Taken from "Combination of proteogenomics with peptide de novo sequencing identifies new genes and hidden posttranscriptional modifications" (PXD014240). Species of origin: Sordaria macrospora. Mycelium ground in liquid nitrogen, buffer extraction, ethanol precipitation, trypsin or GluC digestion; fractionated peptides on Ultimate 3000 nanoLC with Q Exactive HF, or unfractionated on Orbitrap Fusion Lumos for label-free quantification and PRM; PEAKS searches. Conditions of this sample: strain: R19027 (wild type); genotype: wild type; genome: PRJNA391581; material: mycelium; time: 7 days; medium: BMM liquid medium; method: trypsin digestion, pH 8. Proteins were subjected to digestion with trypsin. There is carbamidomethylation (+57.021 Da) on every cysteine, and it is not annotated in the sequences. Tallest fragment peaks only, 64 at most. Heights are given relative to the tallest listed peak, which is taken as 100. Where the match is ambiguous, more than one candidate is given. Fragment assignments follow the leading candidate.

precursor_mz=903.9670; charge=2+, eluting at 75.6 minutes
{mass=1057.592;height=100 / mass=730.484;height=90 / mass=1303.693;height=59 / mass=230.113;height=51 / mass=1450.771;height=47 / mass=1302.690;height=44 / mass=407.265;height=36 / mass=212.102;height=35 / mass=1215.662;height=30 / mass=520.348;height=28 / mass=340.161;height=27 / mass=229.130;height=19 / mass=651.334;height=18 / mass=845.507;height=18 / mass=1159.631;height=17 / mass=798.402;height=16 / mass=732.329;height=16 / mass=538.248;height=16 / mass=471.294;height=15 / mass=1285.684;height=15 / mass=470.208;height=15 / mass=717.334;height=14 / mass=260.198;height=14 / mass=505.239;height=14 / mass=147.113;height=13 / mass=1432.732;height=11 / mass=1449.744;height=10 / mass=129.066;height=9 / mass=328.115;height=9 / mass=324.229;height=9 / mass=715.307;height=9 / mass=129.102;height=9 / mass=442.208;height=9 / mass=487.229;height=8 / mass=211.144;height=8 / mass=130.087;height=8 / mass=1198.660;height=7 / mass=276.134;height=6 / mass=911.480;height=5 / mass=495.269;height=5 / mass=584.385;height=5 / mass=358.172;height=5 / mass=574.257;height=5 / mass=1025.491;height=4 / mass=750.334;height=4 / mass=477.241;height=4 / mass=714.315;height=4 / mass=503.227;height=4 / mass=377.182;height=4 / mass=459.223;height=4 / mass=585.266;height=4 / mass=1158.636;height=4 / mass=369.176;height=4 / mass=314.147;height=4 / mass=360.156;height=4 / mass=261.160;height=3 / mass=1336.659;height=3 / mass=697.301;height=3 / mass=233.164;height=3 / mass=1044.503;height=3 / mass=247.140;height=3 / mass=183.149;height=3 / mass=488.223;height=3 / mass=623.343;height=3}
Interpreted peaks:
129.066 b2
129.102 y1-H2O
130.087 y1-NH3
147.113 y1
183.149 int PI-CO
211.144 int PI
212.102 b3-H2O
230.113 b3
233.164 int IF-CO
260.198 y2
261.160 int IF
276.134 int QF
324.229 int PII
328.115 int PDD
340.161 b4-H2O
358.172 b4
377.182 int TQF
407.265 y3
471.294 int PIIF
487.229 b5-H2O
505.239 b5
520.348 y4
538.248 int PDDPI
574.257 b6-H2O
651.334 int PDDPII
730.484 y6
732.329 b8-H2O
750.334 b8
845.507 y7
1057.592 y9
1158.636 y10
1215.662 y11
1302.690 y12
1303.693 y12 isotope
1432.732 y13-NH3
Possible sequences:
- GATQFSGTPDDPIIFLK (prob. 99%)
PTMs: none
Monoisotopic mass: 1805.9200 Da
Precursor mass error: -0.3 ppm
Explained intensity: 75%
Backbone bonds with an ion: 13 of 16
Protein match: Glutaminase A (SMACR_02525, A0A8S8ZQD4)
Organism: Sordaria macrospora
Measured neutral mass: 1805.919 Da
Order not shown by the fragments: G1-A2, P9-D10, P12-I13